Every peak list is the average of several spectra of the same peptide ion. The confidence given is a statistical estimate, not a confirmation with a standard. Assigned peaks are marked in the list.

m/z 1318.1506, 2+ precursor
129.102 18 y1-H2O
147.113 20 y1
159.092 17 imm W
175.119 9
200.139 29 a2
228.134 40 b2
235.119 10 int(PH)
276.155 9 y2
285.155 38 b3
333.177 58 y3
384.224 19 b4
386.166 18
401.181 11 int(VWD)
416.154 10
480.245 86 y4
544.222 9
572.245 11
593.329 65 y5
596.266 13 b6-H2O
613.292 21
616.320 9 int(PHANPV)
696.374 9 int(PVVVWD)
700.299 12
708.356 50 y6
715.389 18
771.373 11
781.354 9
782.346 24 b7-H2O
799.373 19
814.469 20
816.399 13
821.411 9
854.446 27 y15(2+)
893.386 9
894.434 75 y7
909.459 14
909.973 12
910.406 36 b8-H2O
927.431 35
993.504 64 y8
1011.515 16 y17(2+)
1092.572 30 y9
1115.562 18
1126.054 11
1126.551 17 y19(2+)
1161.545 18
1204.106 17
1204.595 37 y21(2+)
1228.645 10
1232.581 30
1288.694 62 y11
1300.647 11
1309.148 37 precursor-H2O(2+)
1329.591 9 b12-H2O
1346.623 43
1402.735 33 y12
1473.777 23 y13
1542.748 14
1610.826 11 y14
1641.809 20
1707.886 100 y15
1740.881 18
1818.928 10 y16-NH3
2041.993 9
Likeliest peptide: NIGVN[Deamidated]DWQPHANPVVVWDIFGEK [moderate, 70%]; NIGVNDWQPHAN[Deamidated]PVVVWDIFGEK [very weak, 15%]; NIGVNDWQ[Deamidated]PHANPVVVWDIFGEK [very weak, 15%]
The peaks do not settle the modification site.
Species: Escherichia coli

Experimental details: The specimen is from Escherichia coli. Fragmentation was carried out by HCD.